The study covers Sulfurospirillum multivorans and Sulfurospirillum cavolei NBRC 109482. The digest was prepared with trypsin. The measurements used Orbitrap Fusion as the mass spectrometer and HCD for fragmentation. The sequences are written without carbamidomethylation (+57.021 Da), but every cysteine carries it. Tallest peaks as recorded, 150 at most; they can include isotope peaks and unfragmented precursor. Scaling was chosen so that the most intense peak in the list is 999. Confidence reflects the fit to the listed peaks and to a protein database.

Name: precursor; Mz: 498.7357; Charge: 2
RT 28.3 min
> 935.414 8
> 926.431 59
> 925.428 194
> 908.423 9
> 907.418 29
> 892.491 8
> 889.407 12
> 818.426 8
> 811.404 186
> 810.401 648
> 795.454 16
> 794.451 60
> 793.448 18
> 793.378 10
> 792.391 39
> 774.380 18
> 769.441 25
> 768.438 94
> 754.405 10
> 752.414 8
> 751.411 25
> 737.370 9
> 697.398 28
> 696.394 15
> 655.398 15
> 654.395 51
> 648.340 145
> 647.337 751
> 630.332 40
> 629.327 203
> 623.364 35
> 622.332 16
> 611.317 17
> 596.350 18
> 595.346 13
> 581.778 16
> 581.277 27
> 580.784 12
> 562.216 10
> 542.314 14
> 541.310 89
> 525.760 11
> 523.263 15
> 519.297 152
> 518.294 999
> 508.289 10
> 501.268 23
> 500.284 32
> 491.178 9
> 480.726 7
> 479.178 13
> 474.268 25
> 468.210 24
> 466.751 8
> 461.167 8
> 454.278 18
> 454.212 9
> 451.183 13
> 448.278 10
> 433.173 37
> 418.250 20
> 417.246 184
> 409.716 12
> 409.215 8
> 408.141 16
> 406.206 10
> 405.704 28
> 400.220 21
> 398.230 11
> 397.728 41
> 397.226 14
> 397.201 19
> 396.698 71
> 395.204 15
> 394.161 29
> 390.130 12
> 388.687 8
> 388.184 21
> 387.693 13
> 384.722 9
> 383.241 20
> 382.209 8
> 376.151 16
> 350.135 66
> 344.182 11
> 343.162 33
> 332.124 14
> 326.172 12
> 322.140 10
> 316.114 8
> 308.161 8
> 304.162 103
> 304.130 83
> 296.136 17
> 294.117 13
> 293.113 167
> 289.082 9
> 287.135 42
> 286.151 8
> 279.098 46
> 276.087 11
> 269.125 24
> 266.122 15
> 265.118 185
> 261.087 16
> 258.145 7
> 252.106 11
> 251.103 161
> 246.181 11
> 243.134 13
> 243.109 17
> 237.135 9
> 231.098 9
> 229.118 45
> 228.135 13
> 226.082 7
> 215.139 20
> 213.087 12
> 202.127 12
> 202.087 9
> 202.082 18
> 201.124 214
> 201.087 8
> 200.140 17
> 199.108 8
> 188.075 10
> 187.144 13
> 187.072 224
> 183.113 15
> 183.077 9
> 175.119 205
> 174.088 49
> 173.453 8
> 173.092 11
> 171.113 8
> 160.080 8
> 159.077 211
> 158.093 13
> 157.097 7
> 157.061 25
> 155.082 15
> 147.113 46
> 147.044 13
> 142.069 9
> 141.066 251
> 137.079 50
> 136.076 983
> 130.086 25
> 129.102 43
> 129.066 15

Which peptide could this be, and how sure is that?
ADYETLER (near certain, 99%)

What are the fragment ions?
175.119 y1 | 304.162 y2 | 417.246 y3 | 518.294 y4 | 647.337 y5 | 810.401 y6 | 405.704 y6^2+ | 925.428 y7 | 187.072 b2 | 350.135 b3 | 479.178 b4 | 158.093 y1-NH3 | 286.151 y2-H2O | 287.135 y2-NH3 | 400.220 y3-NH3 | 500.284 y4-H2O | 501.268 y4-NH3 | 629.327 y5-H2O | 792.391 y6-H2O | 793.378 y6-NH3 | 396.698 y6-H2O^2+ | 907.418 y7-H2O | 454.212 y7-H2O^2+ | 332.124 b3-H2O | 461.167 b4-H2O | 562.216 b5-H2O | 159.077 a2 | 322.140 a3 | 451.183 a4 | 187.144 int(TL-CO) | 213.087 int(ET-H2O) | 215.139 int(TL) | 231.098 int(ET) | 243.134 int(LE) | 251.103 int(DY-CO) | 265.118 int(YE-CO) | 279.098 int(DY) | 293.113 int(YE) | 326.172 int(ETL-H2O) | 344.182 int(ETL) | 376.151 int(YET-H2O) | 390.130 int(DYE-H2O) | 394.161 int(YET) | 408.141 int(DYE) | 136.076 immonium Y | 137.079 immonium Y 13C | 160.080 a2 13C | 188.075 b2 13C | 252.106 int(DY-CO) 13C | 266.122 int(YE-CO) 13C | 294.117 int(YE) 13C | 397.201 y6-H2O^2+ 13C | 406.206 y6^2+ 13C | 418.250 y3 13C | 519.297 y4 13C | 630.332 y5-H2O 13C | 648.340 y5 13C | 811.404 y6 13C | 908.423 y7-H2O 13C | 926.431 y7 13C
Probably co-isolated: DLNLSAHVK, charge 2, m/z 498.78; its peaks: 147.113 y1 | 229.118 b2 | 246.181 y2 | 343.162 b3 | 383.241 y3 | 454.278 y4 | 541.310 y5 | 654.395 y6 | 768.438 y7